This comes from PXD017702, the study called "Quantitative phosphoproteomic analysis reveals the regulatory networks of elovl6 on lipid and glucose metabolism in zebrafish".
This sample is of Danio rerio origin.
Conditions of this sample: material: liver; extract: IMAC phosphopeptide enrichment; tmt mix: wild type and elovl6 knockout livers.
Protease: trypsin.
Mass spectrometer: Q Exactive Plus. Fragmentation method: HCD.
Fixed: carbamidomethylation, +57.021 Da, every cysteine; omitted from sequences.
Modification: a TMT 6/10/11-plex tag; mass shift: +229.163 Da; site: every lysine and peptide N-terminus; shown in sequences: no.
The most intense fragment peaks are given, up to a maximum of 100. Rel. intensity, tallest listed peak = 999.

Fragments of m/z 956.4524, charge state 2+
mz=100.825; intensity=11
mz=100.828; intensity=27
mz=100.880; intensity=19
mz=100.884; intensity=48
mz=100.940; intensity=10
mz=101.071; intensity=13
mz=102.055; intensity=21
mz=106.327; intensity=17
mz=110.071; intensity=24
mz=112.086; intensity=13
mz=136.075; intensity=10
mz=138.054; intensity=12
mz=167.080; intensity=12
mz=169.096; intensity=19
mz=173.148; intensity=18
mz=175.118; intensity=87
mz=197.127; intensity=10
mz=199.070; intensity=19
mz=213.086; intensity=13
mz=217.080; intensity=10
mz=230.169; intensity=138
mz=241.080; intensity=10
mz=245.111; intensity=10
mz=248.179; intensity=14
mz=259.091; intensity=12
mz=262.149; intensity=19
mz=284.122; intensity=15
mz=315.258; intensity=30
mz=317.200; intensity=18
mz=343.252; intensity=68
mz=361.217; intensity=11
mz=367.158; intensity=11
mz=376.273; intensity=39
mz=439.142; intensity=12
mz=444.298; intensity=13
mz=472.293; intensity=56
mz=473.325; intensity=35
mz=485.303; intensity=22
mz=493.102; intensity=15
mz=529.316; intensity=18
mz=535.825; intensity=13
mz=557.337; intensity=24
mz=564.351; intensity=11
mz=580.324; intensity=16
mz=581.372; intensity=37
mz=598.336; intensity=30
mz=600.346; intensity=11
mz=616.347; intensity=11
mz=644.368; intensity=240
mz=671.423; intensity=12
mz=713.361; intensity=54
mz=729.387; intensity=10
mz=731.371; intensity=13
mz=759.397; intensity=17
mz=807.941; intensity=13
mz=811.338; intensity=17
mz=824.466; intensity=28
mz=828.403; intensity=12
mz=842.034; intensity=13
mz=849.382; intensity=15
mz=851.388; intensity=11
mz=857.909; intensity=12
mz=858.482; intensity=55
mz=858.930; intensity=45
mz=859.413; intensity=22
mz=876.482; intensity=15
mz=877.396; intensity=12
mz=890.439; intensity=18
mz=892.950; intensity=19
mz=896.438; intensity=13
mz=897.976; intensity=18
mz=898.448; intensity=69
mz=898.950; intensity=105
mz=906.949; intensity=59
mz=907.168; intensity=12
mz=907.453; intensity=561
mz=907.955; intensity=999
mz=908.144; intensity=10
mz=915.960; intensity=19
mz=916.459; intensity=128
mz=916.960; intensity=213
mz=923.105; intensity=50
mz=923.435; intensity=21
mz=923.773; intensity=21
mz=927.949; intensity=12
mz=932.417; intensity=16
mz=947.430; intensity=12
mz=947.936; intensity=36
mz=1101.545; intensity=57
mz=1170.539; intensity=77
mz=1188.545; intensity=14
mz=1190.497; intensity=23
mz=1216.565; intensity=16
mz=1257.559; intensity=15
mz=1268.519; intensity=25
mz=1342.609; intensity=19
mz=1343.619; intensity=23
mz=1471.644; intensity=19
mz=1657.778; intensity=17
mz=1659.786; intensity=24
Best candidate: LEGS(ph)DNEVDSPVVSR (confidence 99%)
Modified residues: phosphorylation on S4
Molecular formula: C73[13C]4H128N20[15N]O33P
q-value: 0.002
From protein: Coiled-coil domain-containing protein 86 (ccdc86, A2BG55)
Precursor neutral mass: 1910.890 Da
Matched peaks:
102.06 → imm. E
112.09 → imm. R-NH3
175.12 → y1
230.17 → whole tag
262.15 → y2
315.26 → a1
343.25 → b1
361.22 → y3
444.30 → a2
472.29 → b2
529.32 → b3
557.34 → y5
598.34 → b4-H3PO4
644.37 → y6
713.36 → b5-H3PO4
759.40 → y7
811.34 → b5
907.45 → prec-H3PO4²⁺
907.96 → prec-H3PO4²⁺ M+1
947.43 → prec-H2O²⁺
947.94 → prec-NH3²⁺
1101.55 → y10
1170.54 → b9-H3PO4
1216.57 → y11
1268.52 → b9
1342.61 → y13-H3PO4
1343.62 → y13-H3PO4 M+1
1471.64 → y14-H3PO4